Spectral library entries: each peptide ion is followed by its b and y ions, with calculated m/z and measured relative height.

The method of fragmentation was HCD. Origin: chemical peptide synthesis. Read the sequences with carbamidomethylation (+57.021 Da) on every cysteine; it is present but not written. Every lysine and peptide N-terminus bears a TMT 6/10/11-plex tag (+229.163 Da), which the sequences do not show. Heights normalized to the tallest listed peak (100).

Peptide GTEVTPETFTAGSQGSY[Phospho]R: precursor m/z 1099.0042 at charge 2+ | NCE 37
175.119 20 y1
287.192 18 b1
388.239 21 b2
418.149 4 y2
505.181 3 y3
517.282 100 b3
562.202 18 y4
616.350 67 b4
717.398 64 b5
777.293 6 y6
814.451 1 b6
834.314 13 y7
905.351 10 y8
943.493 13 b7
1006.399 8 y9
1044.541 8 b8
1153.467 6 y10
1191.609 4 b9
1254.515 8 y11
1292.657 5 b10
1363.694 3 b11
1420.716 3 b12
1480.610 25 y13
1507.748 1 b13
1581.658 7 y14
1680.727 4 y15

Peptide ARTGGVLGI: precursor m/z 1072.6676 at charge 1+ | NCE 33
301.207 31 b1
457.308 100 b2
558.356 17 b3
615.378 14 b4
616.366 7 y7
672.399 12 b5
771.467 26 b6
772.468 28 y8
884.552 28 b7
941.573 50 b8

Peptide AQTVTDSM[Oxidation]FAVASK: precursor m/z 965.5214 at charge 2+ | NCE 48
301.207 100 b1
376.276 44 y1
429.266 94 b2
463.308 39 y2
530.314 77 b3
534.345 40 y3
629.382 35 b4
633.413 14 y4
704.450 9 y5
730.430 15 b5
845.457 46 b6
851.519 6 y6
932.489 17 b7

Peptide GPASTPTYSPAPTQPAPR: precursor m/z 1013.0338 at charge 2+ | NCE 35
175.119 4 y1
272.172 10 y2
287.192 35 b1
343.209 2 y3
384.244 5 b2
440.262 25 y4
455.282 26 b3
542.314 49 b4
568.320 5 y5
643.361 54 b5
669.368 1 y6
766.421 20 y7
837.458 4 y8
841.462 12 b7
869.942 1 y17++
934.510 39 y9
1021.543 27 y10
1091.557 28 b9
1184.606 14 y11
1188.610 1 b10
1259.647 21 b11
1285.654 7 y12
1382.706 100 y13
1457.747 3 b13
1483.754 16 y14
1570.786 17 y15
1585.806 6 b14
1641.823 5 y16
1738.876 17 y17
1753.896 2 b16
1850.949 6 b17

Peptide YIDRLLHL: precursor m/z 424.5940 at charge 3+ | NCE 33
132.102 17 y1
269.161 15 y2
326.219 4 y5++
389.226 50 b4++
393.234 10 b1
445.768 36 b5++
502.311 100 b6++
506.318 3 b2
570.840 56 b7++
621.345 14 b3
879.541 3 y7
1003.614 5 b6

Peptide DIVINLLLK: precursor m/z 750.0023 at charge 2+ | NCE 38
345.197 69 b1
376.276 86 y1
458.281 66 b2
489.360 54 y2
557.350 100 b3
602.444 43 y3
670.434 47 b4
715.528 33 y4
784.477 65 b5
829.571 48 y5
897.561 43 b6
942.655 45 y6
1010.645 28 b7
1041.723 18 y7
1123.729 12 b8
1154.807 9 y8

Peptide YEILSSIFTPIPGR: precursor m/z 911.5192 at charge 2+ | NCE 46
175.119 38 y1
232.140 3 y2
329.193 44 y3
393.234 42 b1
494.285 37 y9++
522.276 100 b2
539.330 20 y5
635.360 47 b3
640.378 4 y6
748.444 22 b4
787.446 3 y7
835.476 15 b5
900.530 2 y8
922.508 15 b6
987.562 2 y9
1035.592 3 b7
1074.594 3 y10
1182.661 2 b8
1187.678 2 y11
1300.762 2 y12

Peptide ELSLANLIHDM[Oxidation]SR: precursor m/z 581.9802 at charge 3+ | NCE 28
331.140 67 y5++
387.682 22 y6++
409.186 11 y3
444.224 11 y7++
501.245 11 y8++
524.213 33 y4
559.329 11 b3
610.864 22 b9++
661.272 100 y5
672.413 33 b4
743.450 22 b5
774.356 22 y6
857.493 56 b6
970.577 22 b7

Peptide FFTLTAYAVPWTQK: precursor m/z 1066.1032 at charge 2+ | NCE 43
376.276 50 y1
377.239 100 b1
504.334 34 y2
524.307 69 b2
605.382 47 y3
625.355 79 b3
738.439 42 b4
791.461 12 y4
839.486 49 b5
888.514 73 y5
910.524 42 b6
987.582 7 y6
1058.620 2 y7
1073.587 25 b7
1144.624 16 b8
1221.683 2 y8
1243.692 3 b9

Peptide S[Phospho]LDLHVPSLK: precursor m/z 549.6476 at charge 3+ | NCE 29
337.226 30 y4++
376.276 6 y1
386.760 3 y5++
438.215 100 b5++
487.749 28 b6++
489.360 5 y2
511.832 4 y7++
576.392 6 y3
625.280 7 b3
673.445 78 y4
738.364 8 b4
772.513 3 y5
875.423 4 b5
974.491 3 b6

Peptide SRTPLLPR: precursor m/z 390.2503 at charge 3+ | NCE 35
136.589 2 y2++
175.119 71 y1
193.132 1 y3++
237.155 69 b2++
272.172 85 y2
287.679 17 b3++
298.200 19 y5++
317.202 14 b1
336.206 3 b4++
348.724 1 y6++
385.256 68 y3
392.748 45 b5++
426.774 3 y7++
449.290 33 b6++
498.340 61 y4
595.393 100 y5
671.404 3 b4
696.440 18 y6
784.488 12 b5
897.572 3 b6

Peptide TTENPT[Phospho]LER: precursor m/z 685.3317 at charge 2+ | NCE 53
175.119 100 y1
304.162 9 y2
331.218 37 b1
417.246 10 y3
432.266 27 b2
561.308 45 b3
675.351 24 b4

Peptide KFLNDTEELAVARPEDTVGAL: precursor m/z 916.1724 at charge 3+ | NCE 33
132.102 26 y1
203.139 17 y2
260.160 6 y3
294.218 9 b1++
359.229 3 y4
367.752 8 b2++
424.294 14 b3++
481.315 14 b4++
538.829 100 b5++
587.428 9 b1
589.353 14 b6++
653.874 38 b7++
718.395 79 b8++
734.497 3 b2
774.937 43 b9++
801.399 6 y8
810.456 39 b10++
847.581 2 b3
859.990 12 b11++
895.509 8 b12++
957.500 6 y9
961.624 2 b4
973.559 10 b13++
1028.537 14 y10
1076.651 6 b5
1086.607 2 b15++
1127.605 16 y11
1144.120 11 b16++
1194.644 11 b17++
1198.643 24 y12
1244.178 7 b18++
1272.689 10 b19++
1306.741 2 b7
1311.727 8 y13
1440.769 4 y14
1569.812 3 y15
1670.859 3 y16